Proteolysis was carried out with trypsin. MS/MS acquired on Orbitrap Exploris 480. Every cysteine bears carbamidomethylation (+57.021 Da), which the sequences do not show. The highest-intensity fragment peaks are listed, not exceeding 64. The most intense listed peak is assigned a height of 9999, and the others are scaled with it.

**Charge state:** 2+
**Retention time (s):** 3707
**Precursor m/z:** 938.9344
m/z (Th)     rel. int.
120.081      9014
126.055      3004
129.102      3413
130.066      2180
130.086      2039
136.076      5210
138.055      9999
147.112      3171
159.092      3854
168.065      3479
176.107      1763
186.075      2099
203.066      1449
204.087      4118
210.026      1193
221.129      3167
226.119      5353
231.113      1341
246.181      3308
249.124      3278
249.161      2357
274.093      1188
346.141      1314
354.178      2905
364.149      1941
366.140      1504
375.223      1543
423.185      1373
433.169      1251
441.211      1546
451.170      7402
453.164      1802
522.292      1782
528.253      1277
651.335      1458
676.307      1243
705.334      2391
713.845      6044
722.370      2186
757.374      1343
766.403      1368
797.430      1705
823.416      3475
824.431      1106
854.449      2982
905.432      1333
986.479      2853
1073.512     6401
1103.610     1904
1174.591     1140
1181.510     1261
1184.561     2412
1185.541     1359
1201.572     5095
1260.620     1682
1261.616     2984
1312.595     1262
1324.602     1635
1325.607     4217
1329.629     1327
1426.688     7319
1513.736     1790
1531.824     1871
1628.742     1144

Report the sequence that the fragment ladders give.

The precursor sits at m/z 938.9344 with charge 2+, so the neutral mass is 1875.854 Da.

For the y series, read from the C-terminus and start from water plus a proton (19.018):
y1 147.112: +128.094 = K
y2 246.181: +99.069 = V
y3 375.223: +129.042 = E
y4 522.292: +147.069 = F
y5 651.335: +129.043 = E
y6 722.370: +71.035 = A
y7 823.416: +101.046 = T
y8 986.479: +163.063 = Y
y9 1073.512: +87.033 = S
y10 1201.572: +128.060 = Q
y11 1329.629: +128.057 = Q
y12 1426.688: +97.059 = P
y14 1628.742: +202.054 = perhaps D + S (order unknown)
Delta mass, final y ion to intact peptide (MH+): 248.12 = perhaps F + T (order unknown)

b series (read from the N-terminus; start 1.007, a proton):
b2 249.124: +248.117 = perhaps F + T (order unknown)
b3 364.149: +115.025 = D

b 364.149 plus y 1426.688 differs from the neutral mass plus two protons by 87.03 = S

That gives [248.117]DSPQQSYTAEFEVK; these steps do not settle the rest.

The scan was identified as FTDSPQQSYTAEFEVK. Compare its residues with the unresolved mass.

248.117 = FT (calculated 248.116)
The peptide's calculated mass is 1875.853 Da.

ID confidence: confident, 99%
Peak identities: y1+ +K = 147.112 | y2+ +V = 246.181 | y3+ +E = 375.223 | y4+ +F = 522.292 | y5+ +E = 651.335 | y6+ +A = 722.370 | y7+ +T = 823.416 | y8+ +Y = 986.479 | y9+ +S = 1073.512 | y10+ +Q = 1201.572 | y11+ +Q = 1329.629 | y12+ +P = 1426.688 | y12++ = 713.845 | y14+ +DS = 1628.742 | b2+ +FT = 249.124 | b3+ +D = 364.149 | y1-H2O+ = 129.102 | y1-NH3+ = 130.086 | y9-H2O++ = 528.253 | y11-NH3+ = 1312.595 | b2-H2O+ = 231.113 | b3-H2O+ = 346.141 | b4-H2O+ = 433.169 | a2+ = 221.129 | DS internal = 203.066 | PQ internal = 226.119 | PQQ internal = 354.178 | SYTA internal = 423.185 | SPQQ internal = 441.211 | imm. F = 120.081 | imm. Y = 136.076